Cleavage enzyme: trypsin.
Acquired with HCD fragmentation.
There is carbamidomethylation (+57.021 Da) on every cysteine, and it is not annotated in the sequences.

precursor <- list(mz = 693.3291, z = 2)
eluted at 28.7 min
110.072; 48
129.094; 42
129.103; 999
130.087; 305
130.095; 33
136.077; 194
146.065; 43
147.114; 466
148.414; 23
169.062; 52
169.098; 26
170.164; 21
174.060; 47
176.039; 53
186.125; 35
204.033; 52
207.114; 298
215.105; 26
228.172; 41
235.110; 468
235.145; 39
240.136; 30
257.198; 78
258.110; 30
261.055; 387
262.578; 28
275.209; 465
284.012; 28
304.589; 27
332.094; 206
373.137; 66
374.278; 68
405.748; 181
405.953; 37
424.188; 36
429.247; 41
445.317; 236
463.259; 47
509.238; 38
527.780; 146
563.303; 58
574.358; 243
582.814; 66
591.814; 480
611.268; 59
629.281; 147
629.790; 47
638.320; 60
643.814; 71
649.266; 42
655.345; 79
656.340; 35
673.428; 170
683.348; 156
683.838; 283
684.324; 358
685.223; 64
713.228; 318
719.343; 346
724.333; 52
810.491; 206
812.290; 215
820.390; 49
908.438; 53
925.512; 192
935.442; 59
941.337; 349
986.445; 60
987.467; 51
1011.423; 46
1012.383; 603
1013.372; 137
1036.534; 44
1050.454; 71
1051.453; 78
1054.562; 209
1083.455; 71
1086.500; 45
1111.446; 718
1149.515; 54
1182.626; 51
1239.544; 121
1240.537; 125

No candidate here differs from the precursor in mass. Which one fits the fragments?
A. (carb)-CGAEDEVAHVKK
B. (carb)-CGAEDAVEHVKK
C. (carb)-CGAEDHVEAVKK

Best fit: C

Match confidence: fairly confident, 90%
Ion assignments:
* 147.11 = y1
* 275.21 = y2
* 374.28 = y3
* 445.32 = y4
* 574.36 = y5
* 673.43 = y6
* 810.49 = y7
* 405.75 = y7 2+
* 925.51 = y8
* 463.26 = y8 2+
* 1054.56 = y9
* 527.78 = y9 2+
* 563.30 = y10 2+
* 1182.63 = y11
* 591.81 = y11 2+
* 713.23 = b6
* 812.29 = b7
* 941.34 = b8
* 1012.38 = b9
* 1111.45 = b10
* 1239.54 = b11
* 129.10 = y1-H2O
* 130.09 = y1-NH3
* 257.20 = y2-H2O
* 1036.53 = y9-H2O
* 582.81 = y11-H2O 2+
* 611.27 = b11-H2O 2+
* 1083.46 = a10
* 684.32 = precursor-H2O 2+
* 228.17 = internal-VK
* 258.11 = internal-GAE
* 373.14 = internal-GAED
* 110.07 = H immonium
* 1240.54 = b11 13C